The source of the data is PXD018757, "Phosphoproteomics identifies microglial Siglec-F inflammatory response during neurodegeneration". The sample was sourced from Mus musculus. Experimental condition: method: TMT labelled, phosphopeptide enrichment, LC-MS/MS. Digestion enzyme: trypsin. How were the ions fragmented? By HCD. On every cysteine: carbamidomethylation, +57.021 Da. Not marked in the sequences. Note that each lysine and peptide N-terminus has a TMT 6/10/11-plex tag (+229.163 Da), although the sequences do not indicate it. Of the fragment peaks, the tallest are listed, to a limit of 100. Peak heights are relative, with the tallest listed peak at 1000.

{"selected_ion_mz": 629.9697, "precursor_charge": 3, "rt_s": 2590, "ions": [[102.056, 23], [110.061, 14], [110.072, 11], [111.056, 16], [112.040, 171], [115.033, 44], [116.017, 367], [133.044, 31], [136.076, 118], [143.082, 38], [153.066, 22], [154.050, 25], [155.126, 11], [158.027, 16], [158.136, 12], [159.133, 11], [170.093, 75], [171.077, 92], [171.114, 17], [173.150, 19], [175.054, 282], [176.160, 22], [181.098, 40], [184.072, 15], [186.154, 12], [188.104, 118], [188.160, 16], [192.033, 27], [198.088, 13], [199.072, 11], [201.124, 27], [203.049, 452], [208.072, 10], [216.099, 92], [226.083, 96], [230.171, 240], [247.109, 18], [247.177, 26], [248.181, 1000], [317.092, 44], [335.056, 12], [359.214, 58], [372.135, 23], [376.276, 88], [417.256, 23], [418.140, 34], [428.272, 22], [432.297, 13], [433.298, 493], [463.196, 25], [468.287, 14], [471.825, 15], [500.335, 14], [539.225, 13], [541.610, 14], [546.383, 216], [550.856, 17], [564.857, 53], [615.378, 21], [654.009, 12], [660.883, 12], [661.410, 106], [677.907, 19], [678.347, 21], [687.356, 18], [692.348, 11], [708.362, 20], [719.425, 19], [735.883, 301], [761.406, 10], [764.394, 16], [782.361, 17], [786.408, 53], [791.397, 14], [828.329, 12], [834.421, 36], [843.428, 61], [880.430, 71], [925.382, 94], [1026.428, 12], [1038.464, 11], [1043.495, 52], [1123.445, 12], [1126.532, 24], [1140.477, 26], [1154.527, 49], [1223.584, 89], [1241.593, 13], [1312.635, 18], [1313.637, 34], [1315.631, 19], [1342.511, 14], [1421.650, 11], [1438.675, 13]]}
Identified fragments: none made
Putative peptide: unknown